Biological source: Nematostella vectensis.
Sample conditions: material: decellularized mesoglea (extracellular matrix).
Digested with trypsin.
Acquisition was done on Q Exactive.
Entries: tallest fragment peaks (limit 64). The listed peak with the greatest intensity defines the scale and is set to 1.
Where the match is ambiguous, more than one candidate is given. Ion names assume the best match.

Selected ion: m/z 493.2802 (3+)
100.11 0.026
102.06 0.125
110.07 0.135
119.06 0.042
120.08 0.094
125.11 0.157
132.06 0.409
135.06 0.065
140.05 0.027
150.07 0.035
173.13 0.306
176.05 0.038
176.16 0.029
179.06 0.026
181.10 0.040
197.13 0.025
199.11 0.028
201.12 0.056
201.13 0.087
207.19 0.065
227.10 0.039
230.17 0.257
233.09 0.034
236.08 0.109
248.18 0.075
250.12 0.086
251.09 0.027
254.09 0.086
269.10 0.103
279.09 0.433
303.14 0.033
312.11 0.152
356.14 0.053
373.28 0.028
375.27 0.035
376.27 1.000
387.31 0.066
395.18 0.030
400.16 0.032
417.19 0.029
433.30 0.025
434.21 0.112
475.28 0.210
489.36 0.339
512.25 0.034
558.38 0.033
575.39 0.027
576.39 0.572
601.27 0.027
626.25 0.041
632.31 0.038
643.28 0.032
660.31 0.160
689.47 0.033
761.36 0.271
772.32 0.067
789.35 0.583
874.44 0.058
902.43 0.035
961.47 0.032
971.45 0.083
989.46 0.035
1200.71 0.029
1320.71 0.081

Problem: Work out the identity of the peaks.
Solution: 376.27 y1, 489.36 y2, 576.39 y3, 689.47 y4, 1200.71 y8, 434.21 b3, 660.31 b5, 789.35 b6, 395.18 b6++, 902.43 b7, 989.46 b8, 558.38 y3-H2O, 417.19 b3-NH3, 643.28 b5-NH3, 772.32 b6-NH3, 971.45 b8-H2O, 250.12 a2, 632.31 a5, 761.36 a6, 874.44 a7, 961.47 a8, 173.13 int(IS-CO), 199.11 int(PE-CO), 201.12 int(IS), 227.10 int(PE), 356.14 int(PEE), 512.25 int(RPEE), 102.06 imm(E), 230.17 cleaved tag

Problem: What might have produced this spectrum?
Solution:
  NYRPEEISLK[+229.1629], 0.99

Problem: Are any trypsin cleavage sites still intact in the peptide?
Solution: Count: 0.

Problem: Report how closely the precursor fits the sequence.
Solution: +3.3 ppm, based on a calculated m/z of 493.2786.

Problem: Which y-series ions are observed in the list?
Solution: y1, y2, y3, y4 and y8.

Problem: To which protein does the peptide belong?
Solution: SHSP domain-containing protein (NEMVEDRAFT_v1g129111, A7SRS3), residues 15 to 24.